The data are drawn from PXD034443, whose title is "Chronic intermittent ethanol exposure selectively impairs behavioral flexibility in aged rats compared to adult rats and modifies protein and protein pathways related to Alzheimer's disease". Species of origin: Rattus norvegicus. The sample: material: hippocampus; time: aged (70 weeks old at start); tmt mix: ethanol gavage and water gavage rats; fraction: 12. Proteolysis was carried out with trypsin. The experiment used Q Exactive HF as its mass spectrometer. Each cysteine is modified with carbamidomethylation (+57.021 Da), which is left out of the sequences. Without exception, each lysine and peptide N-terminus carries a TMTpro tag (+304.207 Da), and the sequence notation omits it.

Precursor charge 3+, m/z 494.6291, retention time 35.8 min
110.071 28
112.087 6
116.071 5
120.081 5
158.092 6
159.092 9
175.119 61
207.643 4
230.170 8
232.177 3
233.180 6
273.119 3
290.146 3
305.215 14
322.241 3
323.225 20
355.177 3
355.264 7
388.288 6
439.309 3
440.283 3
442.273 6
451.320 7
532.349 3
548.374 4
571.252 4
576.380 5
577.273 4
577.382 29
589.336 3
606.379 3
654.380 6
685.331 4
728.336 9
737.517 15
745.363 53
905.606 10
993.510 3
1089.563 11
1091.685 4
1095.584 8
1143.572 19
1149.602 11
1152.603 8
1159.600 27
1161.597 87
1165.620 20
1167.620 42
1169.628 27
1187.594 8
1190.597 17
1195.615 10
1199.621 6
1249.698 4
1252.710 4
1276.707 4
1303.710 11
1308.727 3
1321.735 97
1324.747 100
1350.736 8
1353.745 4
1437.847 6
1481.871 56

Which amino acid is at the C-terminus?
Arginine (R)

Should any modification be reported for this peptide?
No.

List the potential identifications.
KPAWTDR [very strong]

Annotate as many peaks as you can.
imm. R-NH3	112.087
y1-NH3	158.092
imm. W	159.092
y1	175.119
y2-NH3	273.119
y2	290.146
cleaved tag	305.215
y4	577.273
b6²⁺	654.380
y6-NH3	728.336
b1	737.517
y6	745.363
b3	905.606
b4	1091.685
p	1481.871